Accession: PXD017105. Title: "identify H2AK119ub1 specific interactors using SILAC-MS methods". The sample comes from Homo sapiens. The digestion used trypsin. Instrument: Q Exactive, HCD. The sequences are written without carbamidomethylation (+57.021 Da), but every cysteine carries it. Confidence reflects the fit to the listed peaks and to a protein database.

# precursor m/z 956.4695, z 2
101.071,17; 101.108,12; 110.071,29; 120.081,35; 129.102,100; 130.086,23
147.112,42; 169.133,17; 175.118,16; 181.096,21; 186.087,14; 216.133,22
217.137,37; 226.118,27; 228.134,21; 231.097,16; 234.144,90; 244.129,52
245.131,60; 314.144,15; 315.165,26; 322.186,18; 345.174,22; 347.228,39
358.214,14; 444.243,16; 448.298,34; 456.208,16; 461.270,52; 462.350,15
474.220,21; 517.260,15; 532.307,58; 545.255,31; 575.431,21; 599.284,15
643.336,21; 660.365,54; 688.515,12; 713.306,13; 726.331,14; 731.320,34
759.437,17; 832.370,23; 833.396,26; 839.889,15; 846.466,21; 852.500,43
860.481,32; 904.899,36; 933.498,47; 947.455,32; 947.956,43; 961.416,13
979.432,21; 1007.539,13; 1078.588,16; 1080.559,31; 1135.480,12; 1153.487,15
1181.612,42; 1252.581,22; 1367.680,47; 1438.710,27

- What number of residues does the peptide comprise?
  18 residues.

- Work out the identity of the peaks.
  y1-H2O	129.10
y2	234.14
y5	532.31
y6	660.37
b2	244.13
y4	461.27
y9	933.50
y13	1367.68
p-NH3^2	947.96
y11	1181.61
y1	147.11
y3	347.23
F immonium	120.08
b7	731.32
p-H2O^2	947.46
y10	1080.56
b5	545.26
b2-H2O	226.12
y14	1438.71
internal-SVQ	315.17
b8	832.37
y1-NH3	130.09
a2	216.13
b12	1252.58
b3	345.17
internal-VQ	228.13
y8	846.47
b4	474.22
b9	979.43
y6-NH3	643.34
y7	759.44
Q immonium	101.07
b4-H2O	456.21
y4-NH3	444.24
internal-TE	231.10
b16^2	839.89
internal-QAN	314.14
a5	517.26
b11	1153.49
internal-AN	186.09
b14^2	726.33
b9-H2O	961.42
b7-H2O	713.31
b11-H2O	1135.48
a1	101.11

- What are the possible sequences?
  KDTEAGETFSSVQANLSK
Estimated probability: 0.99

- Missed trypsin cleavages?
  1; cleavage was missed after K1.